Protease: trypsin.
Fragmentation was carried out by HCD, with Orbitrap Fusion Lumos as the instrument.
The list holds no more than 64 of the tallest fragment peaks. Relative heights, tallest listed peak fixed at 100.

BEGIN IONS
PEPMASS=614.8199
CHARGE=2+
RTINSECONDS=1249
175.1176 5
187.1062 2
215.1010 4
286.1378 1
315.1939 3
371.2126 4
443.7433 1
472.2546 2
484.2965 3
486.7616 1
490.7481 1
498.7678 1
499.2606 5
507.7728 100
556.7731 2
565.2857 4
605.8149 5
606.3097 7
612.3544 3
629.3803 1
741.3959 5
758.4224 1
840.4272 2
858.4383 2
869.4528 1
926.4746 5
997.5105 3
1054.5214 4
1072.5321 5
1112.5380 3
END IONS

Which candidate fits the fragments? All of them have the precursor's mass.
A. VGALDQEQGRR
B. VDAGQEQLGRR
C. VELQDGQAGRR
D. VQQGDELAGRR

The answer is B. Matched b and y ions per candidate: 4 for A, 11 for B, 3 for C and 3 for D.

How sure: 99%
Peak identities: 175.1176 -> y1 | 187.1062 -> a2 | 215.1010 -> b2 | 286.1378 -> b3 | 315.1939 -> y5²⁺ | 371.2126 -> y3-NH3 | 443.7433 -> y7²⁺ | 472.2546 -> y8²⁺ | 484.2965 -> y4-NH3 | 498.7678 -> y9-H2O²⁺ | 499.2606 -> y9-NH3²⁺ | 507.7728 -> y9²⁺ | 556.7731 -> y10-NH3²⁺ | 565.2857 -> y10²⁺ | 605.8149 -> p-H2O²⁺ | 606.3097 -> p-NH3²⁺ | 612.3544 -> y5-NH3 | 629.3803 -> y5 | 741.3959 -> y6-NH3 | 758.4224 -> y6 | 869.4528 -> y7-NH3 | 926.4746 -> y8-NH3 | 997.5105 -> y9-NH3 | 1054.5214 -> b10 | 1112.5380 -> y10-NH3